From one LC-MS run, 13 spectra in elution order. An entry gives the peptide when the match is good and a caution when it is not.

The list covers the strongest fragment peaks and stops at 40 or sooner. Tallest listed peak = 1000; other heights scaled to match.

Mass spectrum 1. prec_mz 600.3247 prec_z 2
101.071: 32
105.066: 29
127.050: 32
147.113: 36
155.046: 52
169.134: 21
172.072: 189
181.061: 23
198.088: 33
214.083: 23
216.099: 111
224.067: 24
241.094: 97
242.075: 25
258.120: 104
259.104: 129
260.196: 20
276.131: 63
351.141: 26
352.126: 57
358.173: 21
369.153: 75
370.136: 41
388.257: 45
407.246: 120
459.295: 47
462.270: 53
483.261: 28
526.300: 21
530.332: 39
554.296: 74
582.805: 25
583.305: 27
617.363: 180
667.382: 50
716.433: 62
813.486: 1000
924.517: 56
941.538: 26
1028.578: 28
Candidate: GNSQPVSAAGAIK
Certainty: high, 99%
Matched peaks:
ion	m/z
imm. Q	101.071
y1+	147.113
b2-NH3+	155.046
b2+	172.072
int(SQ-H2O)	198.088
int(SQ)	216.099
b3-H2O+	241.094
b3-NH3+	242.075
b3+	259.104
y2+	260.196
b4-H2O+	369.153
b4-NH3+	370.136
y4+	388.257
y9++	407.246
y5+	459.295
y10-H2O++	462.270
int(PVSAAG)	483.261
y6+	530.332
y7+	617.363
y8+	716.433
y9+	813.486
y10-NH3+	924.517
y10+	941.538
y11+	1028.578

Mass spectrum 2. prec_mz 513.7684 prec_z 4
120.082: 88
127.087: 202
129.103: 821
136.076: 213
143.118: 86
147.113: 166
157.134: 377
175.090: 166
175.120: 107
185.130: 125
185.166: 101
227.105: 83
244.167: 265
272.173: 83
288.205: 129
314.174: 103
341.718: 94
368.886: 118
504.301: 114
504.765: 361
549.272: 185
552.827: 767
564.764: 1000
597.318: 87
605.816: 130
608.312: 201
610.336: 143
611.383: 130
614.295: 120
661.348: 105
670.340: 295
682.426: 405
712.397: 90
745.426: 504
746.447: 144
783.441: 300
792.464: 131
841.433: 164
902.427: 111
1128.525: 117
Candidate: AMKEANSTDPSKFKDALAK
Certainty: fairly high, 90%
Matched peaks:
ion	m/z
imm. F	120.082
y1-H2O+	129.103
y1+	147.113
a2+	175.090
y10+++	368.886
y9++	504.301
y10++	552.827
y11++	610.336
y7+	792.464

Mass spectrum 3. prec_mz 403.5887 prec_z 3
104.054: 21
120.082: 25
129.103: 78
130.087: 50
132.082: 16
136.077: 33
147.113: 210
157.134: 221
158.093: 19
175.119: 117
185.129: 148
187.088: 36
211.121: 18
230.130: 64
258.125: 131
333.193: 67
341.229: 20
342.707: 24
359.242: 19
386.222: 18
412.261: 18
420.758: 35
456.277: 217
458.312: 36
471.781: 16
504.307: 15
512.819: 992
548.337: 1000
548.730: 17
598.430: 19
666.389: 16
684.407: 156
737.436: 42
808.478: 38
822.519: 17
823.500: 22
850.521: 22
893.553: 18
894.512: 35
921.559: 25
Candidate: LALARPEVAIR
Certainty: high, 99%
Matched peaks:
ion	m/z
a2+	157.134
y1-NH3+	158.093
y1+	175.119
b2+	185.129
y3-H2O+	341.229
y6++	342.707
y3+	359.242
y7++	420.758
y8++	456.277
y4+	458.312
y9-NH3++	504.307
y9++	512.819
y10++	548.337
y6+	684.407
a8+	822.519
b8+	850.521
y8-NH3+	894.512
b9+	921.559

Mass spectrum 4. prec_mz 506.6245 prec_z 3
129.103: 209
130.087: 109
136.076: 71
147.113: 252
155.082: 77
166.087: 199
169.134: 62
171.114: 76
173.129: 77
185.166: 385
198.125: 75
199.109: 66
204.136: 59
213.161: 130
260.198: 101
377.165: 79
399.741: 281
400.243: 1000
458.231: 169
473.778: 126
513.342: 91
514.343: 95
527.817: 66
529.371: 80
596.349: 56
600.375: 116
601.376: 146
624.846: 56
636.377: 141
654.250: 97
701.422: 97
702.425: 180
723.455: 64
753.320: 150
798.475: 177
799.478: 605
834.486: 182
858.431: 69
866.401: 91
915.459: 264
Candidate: VM[+15.9949]PVLQPYKLASR
Certainty: low, 60%
Matched peaks:
ion	m/z
imm. Y	136.076
y11++	636.377
y7+	834.486
Another precursor seems to contribute: VLPTSPLVGK, charge 2, m/z 505.82; its peaks: y1+ 147.113, y2+ 204.136, b2+ 213.161, y5+ 513.342, y6+ 600.375, y7+ 701.422, y8+ 798.475

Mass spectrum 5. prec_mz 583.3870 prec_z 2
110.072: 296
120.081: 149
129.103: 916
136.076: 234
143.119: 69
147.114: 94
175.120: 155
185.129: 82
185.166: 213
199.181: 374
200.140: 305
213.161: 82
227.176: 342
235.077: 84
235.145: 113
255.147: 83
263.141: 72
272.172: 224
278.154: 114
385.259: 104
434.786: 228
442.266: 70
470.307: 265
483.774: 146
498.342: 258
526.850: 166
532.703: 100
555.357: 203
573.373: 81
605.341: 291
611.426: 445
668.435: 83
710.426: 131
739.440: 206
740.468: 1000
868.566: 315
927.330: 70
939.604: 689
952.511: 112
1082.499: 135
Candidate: LLAKEIIIPR
Certainty: high, 99%
Matched peaks:
ion	m/z
y1+	175.120
int(LA)	185.129
a2+	199.181
int(AK)	200.140
b2+	227.176
y2-NH3+	255.147
y2+	272.172
y3+	385.259
y7++	434.786
int(LAKE)	442.266
y8++	470.307
y4+	498.342
y9++	526.850
b5+	555.357
y5+	611.426
b6+	668.435
y6+	740.468
y7+	868.566
y8+	939.604

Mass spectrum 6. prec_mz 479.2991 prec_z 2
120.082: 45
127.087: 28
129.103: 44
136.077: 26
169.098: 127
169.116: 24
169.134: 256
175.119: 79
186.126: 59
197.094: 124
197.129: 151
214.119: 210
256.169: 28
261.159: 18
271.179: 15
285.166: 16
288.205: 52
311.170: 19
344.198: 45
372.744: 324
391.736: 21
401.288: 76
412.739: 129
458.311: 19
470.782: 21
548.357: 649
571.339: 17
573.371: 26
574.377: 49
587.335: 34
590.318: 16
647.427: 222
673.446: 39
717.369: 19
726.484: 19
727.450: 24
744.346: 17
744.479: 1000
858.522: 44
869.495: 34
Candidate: VNPVFILR
Certainty: high, 99%
Matched peaks:
ion	m/z
imm. F	120.082
int(PV-CO)	169.134
y1+	175.119
a2+	186.126
b2-NH3+	197.094
int(PV)	197.129
b2+	214.119
int(FI)	261.159
y2-NH3+	271.179
y2+	288.205
b3+	311.170
int(PVF)	344.198
y6++	372.744
y3+	401.288
parent-NH3++	470.782
y4+	548.357
y5+	647.427
y6-NH3+	727.450
y6+	744.479
y7+	858.522

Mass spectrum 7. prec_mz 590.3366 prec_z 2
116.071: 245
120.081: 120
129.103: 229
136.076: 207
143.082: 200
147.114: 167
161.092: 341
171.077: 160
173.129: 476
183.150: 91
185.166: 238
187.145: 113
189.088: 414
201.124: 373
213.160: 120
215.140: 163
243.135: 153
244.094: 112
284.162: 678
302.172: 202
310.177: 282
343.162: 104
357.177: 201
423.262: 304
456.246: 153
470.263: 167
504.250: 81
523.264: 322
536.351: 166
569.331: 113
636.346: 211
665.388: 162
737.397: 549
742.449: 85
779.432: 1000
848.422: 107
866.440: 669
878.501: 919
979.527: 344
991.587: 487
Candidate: STLVNEILYK
Certainty: high, 99%
Matched peaks:
ion	m/z
y1-H2O+	129.103
imm. Y	136.076
y1+	147.114
a2+	161.092
b2-H2O+	171.077
int(LV-CO)	185.166
int(TL-CO)	187.145
b2+	189.088
int(LV)	213.160
int(TL)	215.140
int(EI)	243.135
int(NE)	244.094
b3-H2O+	284.162
b3+	302.172
y2+	310.177
int(VNE)	343.162
int(NEI)	357.177
y3+	423.262
int(LVNE)	456.246
int(NEIL)	470.263
y4+	536.351
y5+	665.388
y6+	779.432
y7+	878.501
y8+	991.587

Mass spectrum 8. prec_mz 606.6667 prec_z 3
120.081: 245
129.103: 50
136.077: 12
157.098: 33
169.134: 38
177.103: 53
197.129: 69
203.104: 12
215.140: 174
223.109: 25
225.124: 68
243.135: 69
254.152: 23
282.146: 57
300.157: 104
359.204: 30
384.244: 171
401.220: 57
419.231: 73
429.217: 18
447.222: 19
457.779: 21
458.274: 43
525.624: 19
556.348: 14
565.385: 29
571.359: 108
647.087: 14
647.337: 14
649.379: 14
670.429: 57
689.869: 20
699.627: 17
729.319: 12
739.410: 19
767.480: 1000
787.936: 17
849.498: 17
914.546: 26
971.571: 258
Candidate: GVSPVDDSVLSLAFQRK
Certainty: fairly high, 90%
Matched peaks:
ion	m/z
imm. F	120.081
a2+	129.103
b2+	157.098
y14+++	525.624
y5+	649.379
y12++	689.869
y13++	739.410
y14++	787.936
y7+	849.498

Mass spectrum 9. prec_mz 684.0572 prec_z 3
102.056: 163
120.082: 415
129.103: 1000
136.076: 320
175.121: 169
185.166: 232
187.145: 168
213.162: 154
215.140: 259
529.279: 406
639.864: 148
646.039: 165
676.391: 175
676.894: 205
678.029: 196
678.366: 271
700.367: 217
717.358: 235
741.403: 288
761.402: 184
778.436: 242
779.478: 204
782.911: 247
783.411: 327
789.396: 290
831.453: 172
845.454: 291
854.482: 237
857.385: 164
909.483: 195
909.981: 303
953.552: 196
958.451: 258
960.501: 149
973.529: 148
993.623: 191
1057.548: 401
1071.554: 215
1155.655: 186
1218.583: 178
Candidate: EIGRIPLLTPEEEIELAK
Certainty: fairly high, 90%
Matched peaks:
ion	m/z
a1+	102.056
y1-H2O+	129.103
a2+	215.140
y9++	529.279
parent-NH3+++	678.366
y13++	741.403
b7+	779.478
y7+	831.453
y8+	960.501
b9+	993.623
y9+	1057.548

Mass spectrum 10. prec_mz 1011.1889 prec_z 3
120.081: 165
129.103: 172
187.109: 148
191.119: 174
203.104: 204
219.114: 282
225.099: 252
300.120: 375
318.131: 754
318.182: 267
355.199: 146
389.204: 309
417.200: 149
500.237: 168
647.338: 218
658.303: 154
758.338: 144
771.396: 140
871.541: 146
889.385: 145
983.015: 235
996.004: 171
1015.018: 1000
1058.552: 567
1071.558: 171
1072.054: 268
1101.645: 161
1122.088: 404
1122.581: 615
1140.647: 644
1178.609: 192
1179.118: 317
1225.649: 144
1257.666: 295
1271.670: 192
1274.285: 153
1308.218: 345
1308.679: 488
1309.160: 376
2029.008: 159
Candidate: TTDVTGTITLPEGVEM[+15.9949]VMPGDNVRLEIK
Certainty: medium, 80%
Other possibilities: TTDVTGTITLPEGVEMVM[+15.9949]PGDNVRLEIK [very low, 10%]
Matched peaks for the first candidate:
ion	m/z
y1-H2O+	129.103
b2+	203.104
b3-H2O+	300.120
b3+	318.131
a4+	389.204
b4+	417.200
b5-H2O+	500.237
b7-H2O+	658.303
b8-H2O+	771.396
y7+	871.541
y18-CH4SO++	983.015
y18++	1015.018
y19++	1071.558
y19++ isotope	1072.054
y20++	1122.088
y20++ isotope	1122.581
y10+	1140.647
y21++	1178.609
y21++ isotope	1179.118
y23++	1257.666
y11+	1271.670
y18+	2029.008

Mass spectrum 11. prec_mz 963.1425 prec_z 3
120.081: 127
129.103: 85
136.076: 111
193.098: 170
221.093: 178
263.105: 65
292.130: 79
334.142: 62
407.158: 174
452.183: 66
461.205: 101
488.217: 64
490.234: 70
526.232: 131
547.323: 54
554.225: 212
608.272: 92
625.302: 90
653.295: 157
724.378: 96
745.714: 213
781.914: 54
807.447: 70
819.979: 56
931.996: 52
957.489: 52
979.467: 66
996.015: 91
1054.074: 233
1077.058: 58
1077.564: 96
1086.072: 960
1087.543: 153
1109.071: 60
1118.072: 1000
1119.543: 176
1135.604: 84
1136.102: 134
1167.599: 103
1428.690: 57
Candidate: GYADFVPM[+15.9949]GASTIPLRGSEDIM[+15.9949]WTIK
Certainty: fairly high, 90%
Matched peaks:
ion	m/z
imm. F	120.081
y1-H2O+	129.103
imm. Y	136.076
a2+	193.098
b2+	221.093
int(DF)	263.105
b3+	292.130
int(ADF)	334.142
b4+	407.158
a5+	526.232
y4+	547.323
b5+	554.225
a6+	625.302
b6+	653.295
y6+	807.447
y16++	931.996
y18++	996.015
y20-CH4SO++	1086.072
y20++	1118.072
y21-CH4SO++	1135.604
y21-CH4SO++ isotope	1136.102
y21++	1167.599

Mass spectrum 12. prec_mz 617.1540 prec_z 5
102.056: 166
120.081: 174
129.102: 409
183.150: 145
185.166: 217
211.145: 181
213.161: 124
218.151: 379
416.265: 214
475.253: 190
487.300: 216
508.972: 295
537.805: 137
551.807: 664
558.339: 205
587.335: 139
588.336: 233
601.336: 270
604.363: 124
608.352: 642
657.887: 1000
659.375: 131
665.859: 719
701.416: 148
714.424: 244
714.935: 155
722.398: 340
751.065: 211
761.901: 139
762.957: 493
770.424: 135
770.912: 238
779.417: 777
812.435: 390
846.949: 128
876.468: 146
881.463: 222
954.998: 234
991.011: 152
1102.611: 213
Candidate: IFREKDAELVEINPLVLSGEKLIAADAK
Certainty: fairly high, 90%
Matched peaks:
ion	m/z
imm. E	102.056
imm. F	120.081
y1-H2O+	129.102
int(PL-CO)	183.150
int(LV-CO)	185.166
int(PL)	211.145
int(LV)	213.161
y2+	218.151
y5+	475.253
y15+++	508.972
b9++	551.807
y6+	588.336
b10++	601.336
y12++	608.352
y13++	657.887
b11++	665.859
y7+	701.416
y14++	714.424
b12++	722.398
y15++	762.957
b13-NH3++	770.912
b13++	779.417

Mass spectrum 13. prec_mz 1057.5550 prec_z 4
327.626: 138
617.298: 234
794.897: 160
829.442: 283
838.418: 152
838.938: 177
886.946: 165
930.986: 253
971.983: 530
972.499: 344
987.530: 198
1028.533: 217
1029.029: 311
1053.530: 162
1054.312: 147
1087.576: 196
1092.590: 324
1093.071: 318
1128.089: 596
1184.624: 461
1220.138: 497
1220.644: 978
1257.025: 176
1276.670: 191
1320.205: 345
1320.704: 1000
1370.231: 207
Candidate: MEGVEKTAKTVDEAVSLALAQLGISREEAEIEVLEEPSR
Certainty: fairly high, 90%
Matched peaks:
ion	m/z
y5+	617.298
b15++	794.897
y7+	829.442
b16++	838.418
y15++	886.946
y17++	971.983
y18++	1028.533
y18++ isotope	1029.029
y20++	1128.089
y21++	1184.624
y22++	1220.138
y22++ isotope	1220.644
y23++	1276.670
y24++	1320.205
y24++ isotope	1320.704

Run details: Sample organism: Desulfofundulus sp. TPOSR. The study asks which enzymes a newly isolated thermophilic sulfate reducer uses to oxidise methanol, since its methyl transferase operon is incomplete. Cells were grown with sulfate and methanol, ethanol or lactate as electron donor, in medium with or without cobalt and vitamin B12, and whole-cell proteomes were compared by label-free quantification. The sample: strain: TPOSR (DSM 110707); genome: GCF_011393055.1; material: cells; treatment: lactate (20 mM) as electron donor; time: mid-exponential phase. Proteolysis: trypsin. Spectra were acquired by HCD fragmentation; the instrument was Orbitrap Exploris 480.